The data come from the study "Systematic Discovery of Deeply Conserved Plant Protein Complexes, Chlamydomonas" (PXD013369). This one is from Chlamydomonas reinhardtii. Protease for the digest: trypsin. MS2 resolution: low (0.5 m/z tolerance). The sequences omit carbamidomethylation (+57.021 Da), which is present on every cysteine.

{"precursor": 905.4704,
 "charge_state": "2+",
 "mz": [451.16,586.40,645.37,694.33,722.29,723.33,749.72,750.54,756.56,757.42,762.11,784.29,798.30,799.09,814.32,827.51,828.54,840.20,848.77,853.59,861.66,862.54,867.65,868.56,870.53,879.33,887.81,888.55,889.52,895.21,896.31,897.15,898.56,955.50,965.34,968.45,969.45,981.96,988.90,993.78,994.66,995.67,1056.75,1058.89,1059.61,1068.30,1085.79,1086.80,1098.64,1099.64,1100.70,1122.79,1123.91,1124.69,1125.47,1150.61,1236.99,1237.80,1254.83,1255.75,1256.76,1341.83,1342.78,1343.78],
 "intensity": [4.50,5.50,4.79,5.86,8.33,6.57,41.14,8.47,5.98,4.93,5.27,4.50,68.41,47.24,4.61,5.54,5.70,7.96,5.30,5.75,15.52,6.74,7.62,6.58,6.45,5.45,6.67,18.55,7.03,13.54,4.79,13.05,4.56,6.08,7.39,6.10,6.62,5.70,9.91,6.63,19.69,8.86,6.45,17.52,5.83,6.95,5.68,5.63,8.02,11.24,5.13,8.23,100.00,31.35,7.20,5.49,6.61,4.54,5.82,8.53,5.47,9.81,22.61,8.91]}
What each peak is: 586.40 (y6), 756.56 (y8 +AV), 827.51 (y9 +A), 898.56 (y10 +A), 969.45 (y11 +A), 1098.64 (y12 +E), 1341.83 (y15 +SGV), 749.72 (y17++ +GV), 798.30 (y18++ +P), 451.16 (b6-H2O), 694.33 (b9-H2O), 965.34 (b12-H2O), 955.50 (a12)
Proposed sequence: GGTPGVSGVEAAAAVAAAEPK
Estimated confidence: high, 99%
Mods: none
Elemental formula: C77H128N22O28
Calculated monoisotopic mass: 1808.9268 Da
Mass error: -0.3 ppm
Intensity explained: 24%
Cleavages seen: 9 of 20
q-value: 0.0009
Species: Chlamydomonas reinhardtii
Neutral mass: 1808.926 Da
Residues the ladder does not order: G1-T3, G5-V6, S7-V9, A14-V15, A16-K21